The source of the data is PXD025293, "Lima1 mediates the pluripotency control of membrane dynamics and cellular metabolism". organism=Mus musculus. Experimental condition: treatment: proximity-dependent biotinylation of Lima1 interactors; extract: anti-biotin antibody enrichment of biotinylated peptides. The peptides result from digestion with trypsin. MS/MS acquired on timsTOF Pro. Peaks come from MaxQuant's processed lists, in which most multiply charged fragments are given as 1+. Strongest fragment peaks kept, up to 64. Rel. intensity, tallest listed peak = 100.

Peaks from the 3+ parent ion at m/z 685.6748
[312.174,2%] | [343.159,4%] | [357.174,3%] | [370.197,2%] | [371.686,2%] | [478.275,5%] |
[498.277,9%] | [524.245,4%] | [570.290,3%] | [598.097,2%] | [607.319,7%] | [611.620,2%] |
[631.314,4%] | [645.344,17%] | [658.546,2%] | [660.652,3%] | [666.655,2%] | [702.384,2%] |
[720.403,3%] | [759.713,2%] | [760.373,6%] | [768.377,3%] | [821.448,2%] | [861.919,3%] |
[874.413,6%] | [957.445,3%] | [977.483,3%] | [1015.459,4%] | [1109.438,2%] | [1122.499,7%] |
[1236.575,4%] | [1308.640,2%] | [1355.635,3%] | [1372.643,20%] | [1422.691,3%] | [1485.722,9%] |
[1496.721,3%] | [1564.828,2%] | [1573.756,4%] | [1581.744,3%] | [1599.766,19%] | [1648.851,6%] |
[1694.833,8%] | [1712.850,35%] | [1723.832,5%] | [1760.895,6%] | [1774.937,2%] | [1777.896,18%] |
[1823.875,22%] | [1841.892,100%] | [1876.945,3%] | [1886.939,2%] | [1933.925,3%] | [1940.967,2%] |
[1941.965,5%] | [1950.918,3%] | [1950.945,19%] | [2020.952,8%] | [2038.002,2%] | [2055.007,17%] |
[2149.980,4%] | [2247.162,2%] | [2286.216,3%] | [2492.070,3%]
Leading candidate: NVELNIHLTM[Oxidation]NDFSVHR
Match confidence: confident, 99%
PTMs: oxidation on M10
Calculated monoisotopic mass: 2054.0004 Da
Explained intensity: 71%
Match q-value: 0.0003
From protein: Beta-adrenergic receptor kinase 1 (Grk2, Q99MK8)
Protein positions: 179-195
Observed mass: 2054.003 Da
Stretches of unproven order: H7-L8, T9-M10, S14-V15, H16-R17
Assigned peaks:
  1841.892 y15
  1712.850 y14
  1823.875 y15-H2O
  1372.643 y11
  1599.766 y13
  1777.896 y15-CH4SO
  2055.007 p
  645.344 y5
  498.277 y4
  1485.722 y12
  1694.833 y14-H2O
  1122.499 y9
  760.373 y6
  874.413 y7
  1648.851 y14-CH4SO
  1941.965 y16 isotope
  478.275 internal LNIH
  343.159 b3
  357.174 internal ELN
  570.290 b5
  957.445 y8-CH4SO
  1581.744 y13-H2O
  1940.967 y16
  1308.640 y11-CH4SO
  371.686 y6-H2O^2
  312.174 y2